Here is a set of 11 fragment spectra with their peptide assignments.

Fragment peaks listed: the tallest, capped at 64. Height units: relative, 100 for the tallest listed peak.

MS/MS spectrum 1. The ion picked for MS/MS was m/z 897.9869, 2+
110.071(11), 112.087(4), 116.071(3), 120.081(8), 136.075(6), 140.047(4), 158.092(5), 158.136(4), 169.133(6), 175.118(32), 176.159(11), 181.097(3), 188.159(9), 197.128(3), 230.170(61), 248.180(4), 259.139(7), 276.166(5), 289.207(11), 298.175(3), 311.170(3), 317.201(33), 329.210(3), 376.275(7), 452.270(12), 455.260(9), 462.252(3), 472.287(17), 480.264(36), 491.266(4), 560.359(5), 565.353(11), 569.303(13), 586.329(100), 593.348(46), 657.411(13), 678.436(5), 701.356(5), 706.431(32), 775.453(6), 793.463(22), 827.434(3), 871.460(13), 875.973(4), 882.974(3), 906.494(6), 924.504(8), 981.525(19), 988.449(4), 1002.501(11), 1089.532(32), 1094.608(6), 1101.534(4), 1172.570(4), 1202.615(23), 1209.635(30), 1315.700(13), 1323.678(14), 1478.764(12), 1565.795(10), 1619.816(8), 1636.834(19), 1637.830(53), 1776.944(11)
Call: (tmt)-SYLLSMGIDNPVTR (prob. 99%)
Elemental formula: C76[13C]4H132N19[15N]O24S | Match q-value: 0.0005 | Order not fixed by the main ion series: P11-V12
Annotation:
y5	586.329
intact tag	230.170
b3	593.348
b2	480.264
b1	317.201
y1	175.118
y10	1089.532
b4	706.431
b9	1209.635
y11	1202.615
b5	793.463
b7	981.525
y4	472.287
b10	1323.678
y8	871.460
y5-NH3	569.303
y12	1315.700
a2	452.270
y13	1478.764
y9	1002.501
a3	565.353
a1	289.207
y4-NH3	455.260
b6	924.504
y2-NH3	259.139
b6-H2O	906.494
internal PV-CO	169.133
b8	1094.608
immonium Y	136.075
b5-H2O	775.453
y2	276.166
y1-NH3	158.092
a4	678.436
y6	701.356
immonium R-NH3	112.087
internal PV	197.128
internal NPV	311.170
b2-H2O	462.252
internal PVT	298.175

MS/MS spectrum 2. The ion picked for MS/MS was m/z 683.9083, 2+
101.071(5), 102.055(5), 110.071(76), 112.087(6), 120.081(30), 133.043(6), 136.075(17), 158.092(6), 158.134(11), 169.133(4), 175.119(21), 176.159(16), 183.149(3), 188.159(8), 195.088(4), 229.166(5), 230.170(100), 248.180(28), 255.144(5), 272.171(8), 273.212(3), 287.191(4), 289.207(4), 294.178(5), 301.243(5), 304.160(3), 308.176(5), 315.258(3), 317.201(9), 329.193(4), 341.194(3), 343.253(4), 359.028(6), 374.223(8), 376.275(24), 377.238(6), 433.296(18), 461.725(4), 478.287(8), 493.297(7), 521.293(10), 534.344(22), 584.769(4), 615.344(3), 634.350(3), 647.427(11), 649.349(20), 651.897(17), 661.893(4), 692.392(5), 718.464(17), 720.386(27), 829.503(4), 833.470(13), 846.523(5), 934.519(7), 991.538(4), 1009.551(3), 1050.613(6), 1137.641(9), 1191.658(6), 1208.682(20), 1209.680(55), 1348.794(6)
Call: (tmt)-SGFQAITGK(tmt) (prob. 99%)
Elemental formula: C56[13C]8H105N13[15N]2O17 | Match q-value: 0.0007 | Order not fixed by the main ion series: none
Annotation:
intact tag	230.170
immonium F	120.081
b5	720.386
y1	376.275
y3	534.344
b4	649.349
y2	433.296
y5	718.464
b6	833.470
y4	647.427
b3	521.293
b1	317.201
b2	374.223
a3	493.297
b7	934.519
y8	1050.613
immonium Q	101.071
y6	846.523
a5	692.392
a1	289.207
b8	991.538
y6-NH3	829.503

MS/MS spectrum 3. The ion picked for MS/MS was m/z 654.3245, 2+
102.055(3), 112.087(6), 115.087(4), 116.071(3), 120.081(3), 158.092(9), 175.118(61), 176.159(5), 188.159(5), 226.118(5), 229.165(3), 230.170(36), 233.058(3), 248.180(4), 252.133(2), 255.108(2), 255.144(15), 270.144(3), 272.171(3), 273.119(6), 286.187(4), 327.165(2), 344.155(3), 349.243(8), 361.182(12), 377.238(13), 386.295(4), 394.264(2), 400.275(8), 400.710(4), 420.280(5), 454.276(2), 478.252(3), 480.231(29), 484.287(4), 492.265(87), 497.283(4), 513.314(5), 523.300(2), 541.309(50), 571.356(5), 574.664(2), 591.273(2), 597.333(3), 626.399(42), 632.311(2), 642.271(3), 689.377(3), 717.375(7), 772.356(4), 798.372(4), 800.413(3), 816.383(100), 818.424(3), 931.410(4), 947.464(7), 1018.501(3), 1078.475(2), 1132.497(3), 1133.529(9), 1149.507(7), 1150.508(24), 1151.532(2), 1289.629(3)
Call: (tmt)-FDPQTEADR (prob. 99%)
Elemental formula: C53[13C]4H87N14[15N]O20 | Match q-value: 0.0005 | Order not fixed by the main ion series: P3-Q4
Annotation:
y7	816.383
b2	492.265
y1	175.118
intact tag	230.170
b1	377.238
y3	361.182
b8	1133.529
y1-NH3	158.092
a1	349.243
b4	717.375
b6	947.464
y2-NH3	273.119
immonium R-NH3	112.087
internal PQ	226.118
y8	931.410
y7-H2O	798.372
immonium E	102.055
b5	818.424
internal PQTEAD	642.271
b5-H2O	800.413
immonium F	120.081
y3-NH3	344.155
b7	1018.501
a4	689.377
internal PQT	327.165
y5	591.273

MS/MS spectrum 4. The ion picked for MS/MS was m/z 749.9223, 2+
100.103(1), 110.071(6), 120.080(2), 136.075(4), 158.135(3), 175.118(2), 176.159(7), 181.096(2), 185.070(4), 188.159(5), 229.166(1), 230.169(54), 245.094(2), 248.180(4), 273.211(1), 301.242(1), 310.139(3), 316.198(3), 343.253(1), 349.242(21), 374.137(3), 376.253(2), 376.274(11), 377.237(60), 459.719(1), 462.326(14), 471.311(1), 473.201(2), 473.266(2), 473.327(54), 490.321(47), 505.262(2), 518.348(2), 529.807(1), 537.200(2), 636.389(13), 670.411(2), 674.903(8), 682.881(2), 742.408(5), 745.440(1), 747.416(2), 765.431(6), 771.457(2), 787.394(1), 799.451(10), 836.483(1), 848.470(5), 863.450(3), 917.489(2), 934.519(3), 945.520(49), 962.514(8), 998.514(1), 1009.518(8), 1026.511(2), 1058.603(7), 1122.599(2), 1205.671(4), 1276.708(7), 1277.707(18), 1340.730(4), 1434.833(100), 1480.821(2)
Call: (tmt)-FLPM(ox)EYPK(tmt) (prob. 99%)
Elemental formula: C66[13C]8H113N11[15N]2O17S | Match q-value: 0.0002 | Order not fixed by the main ion series: P3-M4
Annotation:
b1	377.237
intact tag	230.169
y2	473.327
y6-CH4SO	945.520
b2	490.321
a1	349.242
a2	462.326
y3	636.389
y1	376.274
b5-CH4SO	799.451
y6	1009.518
b6-CH4SO	962.514
y7-CH4SO	1058.603
y4	765.431
y5-CH4SO	848.470
immonium Y	136.075
b5	863.450
internal PM(ox)E	374.137
y6(2+)	505.262
internal PM(ox)EY	537.200
b4-CH4SO	670.411
b6	1026.511
y7	1122.599
y6-CH4SO(2+)	473.266
immonium F	120.080
internal PM(ox)	245.094
y4-H2O	747.416
a6	998.514

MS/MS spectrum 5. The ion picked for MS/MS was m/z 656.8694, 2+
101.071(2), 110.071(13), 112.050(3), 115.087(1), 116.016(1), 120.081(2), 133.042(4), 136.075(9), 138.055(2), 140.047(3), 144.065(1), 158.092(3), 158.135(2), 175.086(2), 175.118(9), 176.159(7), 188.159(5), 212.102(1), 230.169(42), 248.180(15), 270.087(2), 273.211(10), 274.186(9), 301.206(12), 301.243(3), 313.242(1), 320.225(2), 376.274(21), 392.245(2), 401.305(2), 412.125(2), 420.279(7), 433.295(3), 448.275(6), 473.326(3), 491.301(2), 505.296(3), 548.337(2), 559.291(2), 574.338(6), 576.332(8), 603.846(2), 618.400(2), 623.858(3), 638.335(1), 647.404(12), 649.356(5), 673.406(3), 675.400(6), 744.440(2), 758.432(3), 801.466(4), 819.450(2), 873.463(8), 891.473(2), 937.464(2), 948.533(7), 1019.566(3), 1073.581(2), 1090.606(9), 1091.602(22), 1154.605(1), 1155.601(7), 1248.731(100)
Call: (tmt)-AFGAVM(ox)DK(tmt) (prob. 99%)
Elemental formula: C53[13C]8H99N11[15N]2O16S | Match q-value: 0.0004 | Order not fixed by the main ion series: none
Annotation:
intact tag	230.169
y1	376.274
a5	647.404
b1	301.206
a1	273.211
b4	576.332
b7-CH4SO	873.463
a2	420.279
y7-CH4SO	948.533
b5	675.400
y3-CH4SO	574.338
b2	448.275
y6-CH4SO	801.466
b3	505.296
b6-CH4SO	758.432
y4-CH4SO	673.406
a4	548.337
y2	491.301
y5-CH4SO	744.440
b7	937.464
immonium F	120.081
y3	638.335

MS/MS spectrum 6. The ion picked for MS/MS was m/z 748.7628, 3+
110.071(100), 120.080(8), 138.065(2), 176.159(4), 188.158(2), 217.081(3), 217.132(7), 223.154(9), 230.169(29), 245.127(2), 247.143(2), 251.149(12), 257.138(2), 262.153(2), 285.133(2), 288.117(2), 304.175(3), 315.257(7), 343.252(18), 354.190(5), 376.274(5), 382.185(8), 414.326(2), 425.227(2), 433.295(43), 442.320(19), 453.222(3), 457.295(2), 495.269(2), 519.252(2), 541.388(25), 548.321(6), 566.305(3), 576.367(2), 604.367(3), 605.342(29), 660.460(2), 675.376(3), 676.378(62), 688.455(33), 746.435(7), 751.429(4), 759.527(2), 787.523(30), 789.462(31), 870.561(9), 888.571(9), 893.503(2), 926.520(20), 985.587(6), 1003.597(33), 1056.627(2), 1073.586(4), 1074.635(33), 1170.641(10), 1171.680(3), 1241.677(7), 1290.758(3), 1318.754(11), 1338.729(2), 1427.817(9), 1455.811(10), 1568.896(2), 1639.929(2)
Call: (tmt)-LVVFVTDAPFHLAGDGK(tmt) (prob. 99%)
Elemental formula: C100[13C]8H168N22[15N]2O27 | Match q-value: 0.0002 | Order not fixed by the main ion series: none
Annotation:
immonium H	110.071
y5	676.378
y2	433.295
b7	1003.597
b8	1074.635
b4	688.455
y6	789.462
b5	787.523
intact tag	230.169
y4	605.342
b3	541.388
y7	926.520
b2	442.320
b1	343.252
internal HL	251.149
b10	1318.754
b11	1455.811
y9	1170.641
internal HL-CO	223.154
b6	888.571
a11	1427.817
b6-H2O	870.561
immonium F	120.080
internal PFH	382.185
a1	315.257
internal PF-CO	217.132
y10	1241.677
b7-H2O	985.587
y3	548.321
y1	376.274
y8	1073.586
internal PFHLA	566.305
internal TD	217.081
b9	1171.680
internal APFH	453.222
a10	1290.758
internal FH	285.133
internal PFHL	495.269
internal VF	247.143
b12	1568.896
internal FH-CO	257.138
b13	1639.929
internal PF	245.127
internal TDA	288.117
a4	660.460
a2	414.326
b8-H2O	1056.627
a5	759.527

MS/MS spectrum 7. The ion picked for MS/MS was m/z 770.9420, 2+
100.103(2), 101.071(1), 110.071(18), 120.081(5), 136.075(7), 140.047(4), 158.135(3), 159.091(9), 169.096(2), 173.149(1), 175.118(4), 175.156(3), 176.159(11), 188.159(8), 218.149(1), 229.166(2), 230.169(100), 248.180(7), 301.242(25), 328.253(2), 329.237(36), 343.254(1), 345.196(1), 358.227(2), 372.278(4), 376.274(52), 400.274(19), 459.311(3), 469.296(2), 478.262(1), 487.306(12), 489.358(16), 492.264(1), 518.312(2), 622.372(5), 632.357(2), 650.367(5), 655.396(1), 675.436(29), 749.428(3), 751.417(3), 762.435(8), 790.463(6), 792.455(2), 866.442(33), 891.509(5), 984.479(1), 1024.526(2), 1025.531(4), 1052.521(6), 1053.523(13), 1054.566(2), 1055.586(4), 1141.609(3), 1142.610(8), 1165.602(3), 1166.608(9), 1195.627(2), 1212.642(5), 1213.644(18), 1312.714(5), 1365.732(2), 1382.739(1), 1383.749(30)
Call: (tmt)-VASYTDWIK(tmt) (prob. 99%)
Elemental formula: C67[13C]8H115N13[15N]2O19 | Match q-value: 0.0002 | Order not fixed by the main ion series: none
Annotation:
intact tag	230.169
y1	376.274
b1	329.237
b6	866.442
y3	675.436
a1	301.242
b2	400.274
y2	489.358
b3	487.306
immonium W	159.091
immonium Y	136.075
b7	1052.521
y4	790.463
b4	650.367
y8	1212.642
y5	891.509
a4	622.372
a2	372.278
y7	1141.609
b5	751.417
a3	459.311
b8	1165.602
b3-H2O	469.296
a7	1024.526
b4-H2O	632.357
y6	1054.566

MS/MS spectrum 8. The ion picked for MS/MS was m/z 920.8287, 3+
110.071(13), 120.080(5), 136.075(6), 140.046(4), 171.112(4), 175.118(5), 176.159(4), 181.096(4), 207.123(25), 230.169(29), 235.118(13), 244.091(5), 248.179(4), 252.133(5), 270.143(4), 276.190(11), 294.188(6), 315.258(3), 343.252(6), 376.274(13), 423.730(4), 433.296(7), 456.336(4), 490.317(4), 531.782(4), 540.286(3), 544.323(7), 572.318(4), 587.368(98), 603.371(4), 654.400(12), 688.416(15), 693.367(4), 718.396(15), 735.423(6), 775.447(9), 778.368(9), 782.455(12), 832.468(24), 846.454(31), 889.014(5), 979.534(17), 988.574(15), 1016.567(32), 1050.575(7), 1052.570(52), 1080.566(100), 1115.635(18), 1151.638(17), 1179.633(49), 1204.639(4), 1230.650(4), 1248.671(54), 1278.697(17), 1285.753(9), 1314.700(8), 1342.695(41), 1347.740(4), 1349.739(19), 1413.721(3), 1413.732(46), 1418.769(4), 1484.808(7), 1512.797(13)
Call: (tmt)-LLM(ox)DQPHVYAVPTAFGSTPGGK(tmt) (prob. 99%)
Elemental formula: C120[13C]8H200N28[15N]2O35S | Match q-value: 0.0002 | Order not fixed by the main ion series: P6-H7, P12-T13
Annotation:
b7	1080.566
y4	587.368
y11	1248.671
a7	1052.570
b8	1179.633
b10	1413.732
b9	1342.695
b7-CH4SO	1016.567
b5	846.454
intact tag	230.169
internal PH-CO	207.123
y7	832.468
b10-CH4SO	1349.739
b8-CH4SO	1115.635
b9-CH4SO	1278.697
y8	979.534
a8	1151.638
b4	718.396
y5	688.416
internal PH	235.118
b11	1512.797
y1	376.274
immonium H	110.071
b5-CH4SO	782.455
b4-CH4SO	654.400
y6	775.447
a9	1314.700
y9	1050.575
y2	433.296
a11	1484.808
b1	343.252
y4(2+)	294.188
immonium Y	136.075
immonium F	120.080
internal PTA-H2O	252.133
internal DQ	244.091
y13	1418.769
b2	456.336
internal PTA	270.143
y3	490.317
b7-H2O(2+)	531.782
b3	603.371
internal AV	171.112
y12	1347.740
a1	315.258

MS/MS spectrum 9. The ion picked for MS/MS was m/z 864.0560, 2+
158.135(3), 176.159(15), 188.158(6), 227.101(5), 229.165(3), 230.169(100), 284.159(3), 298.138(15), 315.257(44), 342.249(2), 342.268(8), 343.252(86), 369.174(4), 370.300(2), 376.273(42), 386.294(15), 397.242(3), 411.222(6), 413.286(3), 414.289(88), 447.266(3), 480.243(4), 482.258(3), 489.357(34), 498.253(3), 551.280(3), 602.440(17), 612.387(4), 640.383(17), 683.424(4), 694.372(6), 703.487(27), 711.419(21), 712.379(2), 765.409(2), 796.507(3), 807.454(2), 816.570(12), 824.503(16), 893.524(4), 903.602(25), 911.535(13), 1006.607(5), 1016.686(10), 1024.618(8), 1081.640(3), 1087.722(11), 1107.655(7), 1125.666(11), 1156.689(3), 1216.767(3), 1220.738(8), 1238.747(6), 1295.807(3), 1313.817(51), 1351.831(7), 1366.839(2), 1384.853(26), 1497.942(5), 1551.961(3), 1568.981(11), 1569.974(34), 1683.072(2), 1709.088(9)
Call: (tmt)-IAPEALSLTILK(tmt) (prob. 99%)
Elemental formula: C75[13C]8H145N15[15N]2O21 | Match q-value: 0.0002 | Order not fixed by the main ion series: none
Annotation:
intact tag	230.169
b2	414.289
b1	343.252
y10	1313.817
a1	315.257
y1	376.273
y2	489.357
y4	703.487
y11	1384.853
y6	903.602
b5	711.419
b4	640.383
y3	602.440
b6	824.503
a2	386.294
internal APE	298.138
b7	911.535
y5	816.570
b9	1125.666
y8	1087.722
y7	1016.686
b10-H2O	1220.738
b8	1024.618
b11	1351.831
b9-H2O	1107.655
internal PEAL	411.222
b10	1238.747
b8-H2O	1006.607
internal PE	227.101
b7-H2O	893.524
internal APEA	369.174
a4	612.387
a5	683.424
y9	1216.767
y10-H2O	1295.807
a6	796.507
internal PEALS	498.253
y11-H2O	1366.839

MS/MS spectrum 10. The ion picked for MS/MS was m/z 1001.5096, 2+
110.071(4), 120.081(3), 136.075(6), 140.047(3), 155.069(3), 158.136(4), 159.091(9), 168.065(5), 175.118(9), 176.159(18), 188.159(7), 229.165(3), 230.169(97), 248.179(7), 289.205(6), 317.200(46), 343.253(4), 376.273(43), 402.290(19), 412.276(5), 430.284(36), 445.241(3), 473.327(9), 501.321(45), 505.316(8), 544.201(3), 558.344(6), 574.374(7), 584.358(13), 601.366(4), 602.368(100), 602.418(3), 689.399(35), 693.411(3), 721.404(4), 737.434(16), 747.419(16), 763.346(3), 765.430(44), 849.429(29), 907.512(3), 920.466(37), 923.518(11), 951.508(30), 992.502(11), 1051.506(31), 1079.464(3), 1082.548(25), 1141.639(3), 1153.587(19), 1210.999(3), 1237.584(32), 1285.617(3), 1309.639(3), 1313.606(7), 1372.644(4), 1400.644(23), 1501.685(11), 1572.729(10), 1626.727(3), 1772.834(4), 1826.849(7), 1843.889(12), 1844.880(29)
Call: (tmt)-SIATYWMAC(cam)SPEK(tmt) (prob. 99%)
Elemental formula: C84[13C]8H142N18[15N]2O25S2 | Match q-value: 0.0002 | Order not fixed by the main ion series: none
Annotation:
b4	602.368
intact tag	230.169
b1	317.200
b3	501.321
b5	765.430
y1	376.273
y6	920.466
b2	430.284
y4	689.399
y8	1237.584
y7	1051.506
b6	951.508
y5	849.429
b7	1082.548
b10	1400.644
a2	402.290
b8	1153.587
b5-H2O	747.419
a5	737.434
b4-H2O	584.358
precursor-H2O(2+)	992.502
a6	923.518
y10	1501.685
y11	1572.729
a3	473.327
immonium W	159.091
y2	505.316
b9	1313.606
a4	574.374
a1	289.205
immonium Y	136.075
b2-H2O	412.276
a10	1372.644
b12	1626.727
a9	1285.617

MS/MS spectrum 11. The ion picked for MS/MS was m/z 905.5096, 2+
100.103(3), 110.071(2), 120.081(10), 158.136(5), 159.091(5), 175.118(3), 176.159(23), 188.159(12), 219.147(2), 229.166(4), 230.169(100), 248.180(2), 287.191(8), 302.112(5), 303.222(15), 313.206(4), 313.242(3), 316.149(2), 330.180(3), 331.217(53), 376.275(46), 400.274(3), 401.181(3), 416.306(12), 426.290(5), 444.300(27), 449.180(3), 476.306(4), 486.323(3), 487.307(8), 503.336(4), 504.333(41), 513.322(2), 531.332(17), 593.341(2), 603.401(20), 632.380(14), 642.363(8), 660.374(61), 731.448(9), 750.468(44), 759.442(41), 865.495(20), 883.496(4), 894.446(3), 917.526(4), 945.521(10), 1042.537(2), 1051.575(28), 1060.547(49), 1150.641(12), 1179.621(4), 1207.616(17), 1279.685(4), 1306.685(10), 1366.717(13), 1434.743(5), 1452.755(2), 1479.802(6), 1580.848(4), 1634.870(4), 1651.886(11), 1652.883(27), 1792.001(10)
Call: (tmt)-TISEVWDFVQK(tmt) (prob. 99%)
Elemental formula: C79[13C]8H134N16[15N]2O23 | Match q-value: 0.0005 | Order not fixed by the main ion series: none
Annotation:
intact tag	230.169
b4	660.374
b1	331.217
b7	1060.547
y1	376.275
y4	750.468
b5	759.442
y2	504.333
y6	1051.575
b2	444.300
y5	865.495
y3	603.401
b3	531.332
b8	1207.616
a1	303.222
a4	632.380
y9	1366.717
y7	1150.641
a2	416.306
b9	1306.685
immonium F	120.081
b6	945.521
a5	731.448
y2-NH3	487.307
b4-H2O	642.363
y10	1479.802
immonium W	159.091
b10	1434.743
b2-H2O	426.290
internal WD	302.112
y8	1279.685
a3	503.336
a8	1179.621
a6	917.526
y2-H2O	486.323
internal VWD	401.181
internal WDF	449.180
b3-H2O	513.322
b7-H2O	1042.537
internal SEV	316.149

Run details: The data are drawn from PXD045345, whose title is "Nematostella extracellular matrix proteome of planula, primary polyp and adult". The sample was prepared from Nematostella vectensis. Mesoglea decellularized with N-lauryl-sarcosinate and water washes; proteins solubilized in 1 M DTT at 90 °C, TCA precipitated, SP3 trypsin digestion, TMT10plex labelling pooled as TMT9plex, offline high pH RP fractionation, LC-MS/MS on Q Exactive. The peptides result from digestion with trypsin. Spectra from Q Exactive.